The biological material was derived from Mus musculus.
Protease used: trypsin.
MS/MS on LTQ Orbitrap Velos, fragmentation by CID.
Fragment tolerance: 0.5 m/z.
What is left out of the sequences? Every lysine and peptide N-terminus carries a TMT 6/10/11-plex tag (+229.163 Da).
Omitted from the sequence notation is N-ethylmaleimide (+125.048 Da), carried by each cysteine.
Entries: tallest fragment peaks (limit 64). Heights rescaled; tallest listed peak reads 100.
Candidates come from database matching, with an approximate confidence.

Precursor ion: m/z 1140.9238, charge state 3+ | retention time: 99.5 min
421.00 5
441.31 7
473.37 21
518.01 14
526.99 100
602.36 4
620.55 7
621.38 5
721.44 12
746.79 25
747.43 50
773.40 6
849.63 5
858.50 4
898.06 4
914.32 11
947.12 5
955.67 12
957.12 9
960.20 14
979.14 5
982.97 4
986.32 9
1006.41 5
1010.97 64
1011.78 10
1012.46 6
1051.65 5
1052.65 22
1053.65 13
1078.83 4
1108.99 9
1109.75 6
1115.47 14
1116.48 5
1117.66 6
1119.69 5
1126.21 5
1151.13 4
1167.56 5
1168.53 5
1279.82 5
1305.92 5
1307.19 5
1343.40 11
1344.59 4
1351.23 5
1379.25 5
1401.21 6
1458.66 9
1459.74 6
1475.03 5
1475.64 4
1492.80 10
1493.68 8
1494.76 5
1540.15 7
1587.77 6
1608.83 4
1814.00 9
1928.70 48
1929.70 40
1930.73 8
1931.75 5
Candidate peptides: {"IGQMNNVELDDELLDPEVDPPHTFPK": "very strong, 99%"}
Modified residues: only the fixed ones
Elemental formula: C146[13C]8H240N34[15N]2O49S
Calculated mass: 3419.7325 Da
Precursor error: +5.0 ppm
Bonds covered: 15 of 25
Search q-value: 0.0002
Source protein: H(+)/Cl(-) exchange transporter 7 (Clcn7, O70496)
Protein positions: 54-79
Measured neutral mass: 3419.750 Da
Peak assignments:
y7²⁺: 526.99
b15: 1928.70
b15 iso1: 1929.70
y11²⁺: 746.79
y7: 1052.65
y2: 473.37
b8: 1115.47
y7 iso1: 1053.65
y6: 955.67
y4: 721.44
b10: 1343.40
y11: 1492.80
b11: 1458.66
b7: 986.32
b14: 1814.00
y11 iso1: 1493.68
y3: 620.55
b11 iso1: 1459.74
b23²⁺: 1401.21
b5: 773.40
b12: 1587.77
y8: 1167.56
b8 iso1: 1116.48
y8 iso1: 1168.53
y5: 858.50
y3-H2O: 602.36
b10 iso1: 1344.59